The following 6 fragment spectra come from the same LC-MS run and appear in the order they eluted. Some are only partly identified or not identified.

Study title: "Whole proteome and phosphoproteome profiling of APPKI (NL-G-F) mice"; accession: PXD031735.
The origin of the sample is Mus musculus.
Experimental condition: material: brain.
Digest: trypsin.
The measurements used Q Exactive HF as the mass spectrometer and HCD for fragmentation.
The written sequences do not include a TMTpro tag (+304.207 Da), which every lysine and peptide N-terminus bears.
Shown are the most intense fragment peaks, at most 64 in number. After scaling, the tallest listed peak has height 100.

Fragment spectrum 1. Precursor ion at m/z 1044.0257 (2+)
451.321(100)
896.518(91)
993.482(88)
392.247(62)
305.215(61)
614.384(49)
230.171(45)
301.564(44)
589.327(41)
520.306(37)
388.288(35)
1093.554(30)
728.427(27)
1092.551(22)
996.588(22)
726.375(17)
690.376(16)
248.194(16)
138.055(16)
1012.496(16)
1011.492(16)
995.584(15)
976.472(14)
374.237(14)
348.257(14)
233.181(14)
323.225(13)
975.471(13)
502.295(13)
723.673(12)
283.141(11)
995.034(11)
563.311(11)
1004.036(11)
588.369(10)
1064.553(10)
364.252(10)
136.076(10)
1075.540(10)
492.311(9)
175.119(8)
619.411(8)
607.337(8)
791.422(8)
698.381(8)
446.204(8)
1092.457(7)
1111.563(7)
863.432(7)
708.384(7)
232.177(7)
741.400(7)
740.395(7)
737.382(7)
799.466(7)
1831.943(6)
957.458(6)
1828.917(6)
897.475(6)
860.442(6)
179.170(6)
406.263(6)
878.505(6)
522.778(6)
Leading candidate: SQSTT[+79.9663]SDVPANYK with an M+1 precursor
Confidence: low, 50%
Also possible: SQSTTS[+79.9663]DVPANYK with an M+1 precursor, low, 45%
From protein: TBC1 domain family, member 22B (Tbc1d22b, Q80VE5)
Fragment ions (top candidate): y1 (451.321), y5 (896.518), b7-H3PO4 (993.482), b1 (392.247), cleaved tag (305.215), y2 (614.384), b3-H2O (589.327), b2 (520.306), b8-H3PO4 iso1 (1093.554), y3 (728.427), b8-H3PO4 (1092.551), y6 iso1 (996.588), b4-H2O (690.376), y6 (995.584), b2-H2O (502.295), PAN internal (283.141), a1 (364.252), imm Y (136.076), a2 (492.311), b3 (607.337), b5-H3PO4 (791.422), PANY internal (446.204), b4 (708.384), y4 (799.466)

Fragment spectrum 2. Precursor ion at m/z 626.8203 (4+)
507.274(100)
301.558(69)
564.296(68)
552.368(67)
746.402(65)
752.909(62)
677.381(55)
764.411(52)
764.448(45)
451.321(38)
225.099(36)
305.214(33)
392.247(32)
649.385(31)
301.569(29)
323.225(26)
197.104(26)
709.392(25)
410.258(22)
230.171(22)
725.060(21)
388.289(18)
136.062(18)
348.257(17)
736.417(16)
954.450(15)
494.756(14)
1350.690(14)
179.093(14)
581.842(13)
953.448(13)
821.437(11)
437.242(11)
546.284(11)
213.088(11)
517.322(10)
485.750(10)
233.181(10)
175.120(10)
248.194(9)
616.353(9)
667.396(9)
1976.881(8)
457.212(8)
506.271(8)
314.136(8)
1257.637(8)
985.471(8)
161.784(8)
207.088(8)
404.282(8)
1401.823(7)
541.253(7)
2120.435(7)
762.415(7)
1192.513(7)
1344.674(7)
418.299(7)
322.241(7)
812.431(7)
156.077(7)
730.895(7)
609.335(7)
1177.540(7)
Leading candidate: SN[+0.9840]GLS[+79.9663]HSWSERIPDTK with an M+1 precursor
Confidence: high, 85%
Also possible: another sequence or form, very low, 15%
Calculated monoisotopic mass: 2502.2401 Da | Matched intensity: 58% | From protein: Disintegrin and metalloproteinase domain-containing protein 22 (Adam22, Q9R1V6) | Stretches of unproven order: S5-S9, R11-I12
Fragment ions: b2 (507.274), b3 (564.296), y2 (552.368), b5-H3PO4 (746.402), y10-H2O^2 (752.909), b4 (677.381), y4 (764.448), y1 (451.321), HS internal (225.099), cleaved tag (305.214), b1 (392.247), y3-H2O (649.385), HS-CO internal (197.104), y9-H2O^2 (709.392), y7^2 (581.842), y11-H2O^2 (821.437), b3-H2O (546.284), PD internal (213.088), y6^2 (517.322), b7-H3PO4^2 (485.750), y8-H2O^2 (616.353), y3 (667.396), PDT internal (314.136), HS-H2O internal (207.088)

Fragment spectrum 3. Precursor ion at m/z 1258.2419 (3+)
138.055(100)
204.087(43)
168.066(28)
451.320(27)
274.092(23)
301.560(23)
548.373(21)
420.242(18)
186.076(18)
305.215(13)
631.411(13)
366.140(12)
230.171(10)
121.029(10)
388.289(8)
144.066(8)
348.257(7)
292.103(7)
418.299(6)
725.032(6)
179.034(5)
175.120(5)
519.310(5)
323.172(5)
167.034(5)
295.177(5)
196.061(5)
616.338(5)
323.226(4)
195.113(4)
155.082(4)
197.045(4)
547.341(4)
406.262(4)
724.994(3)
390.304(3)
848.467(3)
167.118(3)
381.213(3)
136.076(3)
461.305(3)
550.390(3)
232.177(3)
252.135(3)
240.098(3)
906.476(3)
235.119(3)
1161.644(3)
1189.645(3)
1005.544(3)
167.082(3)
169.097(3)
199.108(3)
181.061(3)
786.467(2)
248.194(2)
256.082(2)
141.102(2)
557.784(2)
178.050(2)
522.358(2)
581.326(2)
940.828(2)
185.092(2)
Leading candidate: LEETEVRSVASNQSEMEYS[+79.9663]S[+79.9663]LQDM[+15.9949]PK with an M+1 precursor
Confidence: very low, 15%
Also possible: LEETEVRSVASNQSEMEY[+79.9663]S[+79.9663]SLQDM[+15.9949]PK with an M+1 precursor, very low, 15%; LEETEVRSVASNQSEMEY[+79.9663]SS[+79.9663]LQDM[+15.9949]PK with an M+1 precursor, very low, 10%; LEETEVRSVASNQS[+79.9663]EMEYS[+79.9663]SLQDM[+15.9949]PK with an M+1 precursor, very low, 5%; another sequence or form, low, 55%
Fragment ions (top candidate): y1 (451.320), y2 (548.373), cleaved tag (305.215), y3-CH4SO (631.411), b1 (418.299), b2 (547.341), a1 (390.304), imm Y (136.076), b5 (906.476), b7 (1161.644), b6 (1005.544), b7^2 (581.326)

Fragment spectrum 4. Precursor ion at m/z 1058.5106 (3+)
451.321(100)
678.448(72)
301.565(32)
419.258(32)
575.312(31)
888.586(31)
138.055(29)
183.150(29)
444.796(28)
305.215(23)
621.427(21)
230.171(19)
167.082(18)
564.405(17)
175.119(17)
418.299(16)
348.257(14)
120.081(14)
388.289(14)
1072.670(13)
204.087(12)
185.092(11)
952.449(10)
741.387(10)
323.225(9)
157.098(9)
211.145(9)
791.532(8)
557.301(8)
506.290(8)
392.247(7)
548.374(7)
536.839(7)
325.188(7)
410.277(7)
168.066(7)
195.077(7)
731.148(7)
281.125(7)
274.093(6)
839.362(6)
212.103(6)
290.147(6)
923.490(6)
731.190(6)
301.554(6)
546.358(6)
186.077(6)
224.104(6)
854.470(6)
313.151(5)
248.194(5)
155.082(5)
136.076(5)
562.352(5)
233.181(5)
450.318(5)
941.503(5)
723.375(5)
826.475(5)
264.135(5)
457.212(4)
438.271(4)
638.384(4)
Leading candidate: NSS[+79.9663]PS[+79.9663]ISPNTSFASDGSPSPLGGIK with an M+1 precursor
Confidence: very low, 35%
Also possible: NSS[+79.9663]PSIS[+79.9663]PNTSFASDGSPSPLGGIK with an M+1 precursor, very low, 35%; NSS[+79.9663]PSISPNTSFASDGS[+79.9663]PSPLGGIK with an M+1 precursor, very low, 10%; NSS[+79.9663]PSISPNTS[+79.9663]FASDGSPSPLGGIK with an M+1 precursor, very low, 5%
From protein: 5'-3' exoribonuclease 2 (Xrn2, Q9DBR1)
Fragment ions (top candidate): y1 (451.321), y4 (678.448), b1 (419.258), b3-H3PO4 (575.312), y6 (888.586), PL-CO internal (183.150), y6^2 (444.796), cleaved tag (305.215), y3 (621.427), SP-H2O internal (167.082), y2 (564.405), imm F (120.081), y8 (1072.670), SP internal (185.092), b6-H3PO4 (952.449), SP-CO internal (157.098), PL internal (211.145), y5 (791.532), b2 (506.290), y8^2 (536.839), PLGG internal (325.188), b5-H3PO4 (839.362), PN internal (212.103), PNT internal (313.151), PLGGI internal (438.271)

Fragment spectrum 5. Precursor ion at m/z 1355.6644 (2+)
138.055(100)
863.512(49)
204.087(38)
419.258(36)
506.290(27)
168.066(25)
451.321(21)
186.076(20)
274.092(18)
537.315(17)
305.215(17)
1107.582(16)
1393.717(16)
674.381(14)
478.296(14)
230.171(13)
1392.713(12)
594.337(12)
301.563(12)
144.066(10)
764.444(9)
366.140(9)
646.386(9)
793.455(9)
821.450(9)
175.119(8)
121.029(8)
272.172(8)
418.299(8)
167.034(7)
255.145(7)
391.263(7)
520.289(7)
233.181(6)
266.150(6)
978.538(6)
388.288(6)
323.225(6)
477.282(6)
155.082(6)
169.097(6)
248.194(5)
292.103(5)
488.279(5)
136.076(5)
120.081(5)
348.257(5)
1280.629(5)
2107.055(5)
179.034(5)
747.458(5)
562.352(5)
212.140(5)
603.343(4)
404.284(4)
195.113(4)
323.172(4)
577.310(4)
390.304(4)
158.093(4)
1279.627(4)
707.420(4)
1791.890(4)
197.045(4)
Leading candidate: NSPAFLS[+79.9663]TDLGDEDVGLGPPAPR with an M+1 precursor
Confidence: low, 55%
Also possible: NSPAFLST[+79.9663]DLGDEDVGLGPPAPR with an M+1 precursor, low, 40%
From protein: SH3 and multiple ankyrin repeat domains protein 2 (Shank2, Q80Z38)
Fragment ions (top candidate): y9 (863.512), b1 (419.258), b2 (506.290), y5 (537.315), cleaved tag (305.215), y11 (1107.582), y14 iso1 (1393.717), b4 (674.381), a2 (478.296), y14 (1392.713), y6 (594.337), y8 (764.444), a4 (646.386), a5 (793.455), b5 (821.450), y1 (175.119), y2 (272.172), y2-NH3 (255.145), a1 (391.263), y5-NH3 (520.289), PPA internal (266.150), y10 (978.538), b2-H2O (488.279), imm F (120.081), y13 iso1 (1280.629), b3 (603.343), GPPA internal (323.172), y6-NH3 (577.310), y1-NH3 (158.093), y13 (1279.627), y7 (707.420)

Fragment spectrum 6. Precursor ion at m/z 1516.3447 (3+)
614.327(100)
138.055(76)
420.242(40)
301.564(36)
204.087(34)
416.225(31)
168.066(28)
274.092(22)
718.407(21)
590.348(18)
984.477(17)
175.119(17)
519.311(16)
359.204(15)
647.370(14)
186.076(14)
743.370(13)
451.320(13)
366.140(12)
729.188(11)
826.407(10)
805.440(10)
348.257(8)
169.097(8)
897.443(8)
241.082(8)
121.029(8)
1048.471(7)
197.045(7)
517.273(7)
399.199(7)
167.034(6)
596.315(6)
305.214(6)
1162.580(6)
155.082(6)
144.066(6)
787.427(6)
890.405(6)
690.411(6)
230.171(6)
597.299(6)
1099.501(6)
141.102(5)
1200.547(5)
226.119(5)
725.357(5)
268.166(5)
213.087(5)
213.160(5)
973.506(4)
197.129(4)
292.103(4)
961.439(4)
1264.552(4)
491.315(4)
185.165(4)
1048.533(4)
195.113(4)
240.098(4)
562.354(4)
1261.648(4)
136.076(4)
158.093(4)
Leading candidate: DVAGASWGNVS[+79.9663]GEEEEEEDGPAVLVEQLTDSAM[+15.9949]EPTGPSR with an M+2 precursor
Confidence: moderate, 80%
Also possible: DVAGASWGNVSGEEEEEEDGPAVLVEQLT[+79.9663]DSAM[+15.9949]EPTGPSR with an M+2 precursor, very low, 10%
From protein: Guanine nucleotide-binding protein-like 1 (Gnl1, P36916)
Fragment ions (top candidate): y6 (614.327), b1 (420.242), y4 (416.225), b5 (718.407), b3 (590.348), y10-CH4SO (984.477), y1 (175.119), b2 (519.311), y3 (359.204), b4 (647.370), y7 (743.370), y8-CH4SO (826.407), b6 (805.440), PA internal (169.097), y9-CH4SO (897.443), y10 (1048.471), y5 (517.273), y4-NH3 (399.199), y6-H2O (596.315), cleaved tag (305.214), b9 (1162.580), GP internal (155.082), b6-H2O (787.427), y8 (890.405), a5 (690.411), y6-NH3 (597.299), y11-CH4SO (1099.501), PA-CO internal (141.102), y12-CH4SO (1200.547), GPA internal (226.119), y7-H2O (725.357), PAV internal (268.166), VL internal (213.160), b7-H2O (973.506), y9 (961.439), y12 (1264.552), a2 (491.315), VL-CO internal (185.165), b8 (1048.533), a3 (562.354), b10 (1261.648), y1-NH3 (158.093)